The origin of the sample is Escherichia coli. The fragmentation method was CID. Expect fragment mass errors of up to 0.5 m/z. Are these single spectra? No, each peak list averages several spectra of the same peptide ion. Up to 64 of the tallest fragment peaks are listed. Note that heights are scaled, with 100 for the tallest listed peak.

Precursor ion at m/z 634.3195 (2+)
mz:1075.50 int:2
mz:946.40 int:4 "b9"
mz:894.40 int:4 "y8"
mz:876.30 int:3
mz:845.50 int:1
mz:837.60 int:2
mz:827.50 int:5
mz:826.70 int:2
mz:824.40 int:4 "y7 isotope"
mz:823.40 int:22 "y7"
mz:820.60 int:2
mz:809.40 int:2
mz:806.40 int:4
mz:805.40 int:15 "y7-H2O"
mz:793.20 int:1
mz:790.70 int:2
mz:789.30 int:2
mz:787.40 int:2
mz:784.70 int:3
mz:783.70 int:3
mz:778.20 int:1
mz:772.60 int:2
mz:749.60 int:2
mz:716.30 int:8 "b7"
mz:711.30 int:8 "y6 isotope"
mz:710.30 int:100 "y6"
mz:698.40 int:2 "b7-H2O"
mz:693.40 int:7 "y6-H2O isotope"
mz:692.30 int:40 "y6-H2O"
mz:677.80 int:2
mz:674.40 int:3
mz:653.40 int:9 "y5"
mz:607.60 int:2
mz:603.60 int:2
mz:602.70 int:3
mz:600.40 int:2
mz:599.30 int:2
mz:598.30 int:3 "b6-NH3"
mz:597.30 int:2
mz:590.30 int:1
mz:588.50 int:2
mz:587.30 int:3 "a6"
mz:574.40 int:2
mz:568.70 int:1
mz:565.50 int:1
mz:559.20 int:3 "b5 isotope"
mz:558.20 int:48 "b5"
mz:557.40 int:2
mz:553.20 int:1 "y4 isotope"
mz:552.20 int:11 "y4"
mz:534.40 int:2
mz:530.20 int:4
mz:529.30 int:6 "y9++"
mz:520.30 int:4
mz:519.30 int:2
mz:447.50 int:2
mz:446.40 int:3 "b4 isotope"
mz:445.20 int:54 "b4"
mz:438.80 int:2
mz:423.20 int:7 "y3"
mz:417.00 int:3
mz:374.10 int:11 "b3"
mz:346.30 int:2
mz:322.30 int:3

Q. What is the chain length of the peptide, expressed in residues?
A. The peptide is 11 residues long.

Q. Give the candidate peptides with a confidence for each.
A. Q[Gln->pyro-Glu]VYALGTETFR (confidence 99%)

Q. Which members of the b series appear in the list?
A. b3, b4, b5, b7 and b9.

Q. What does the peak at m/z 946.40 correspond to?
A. mz=946.40; ion=b9; description=the first 9 residues (QVYALGTET), charge 1+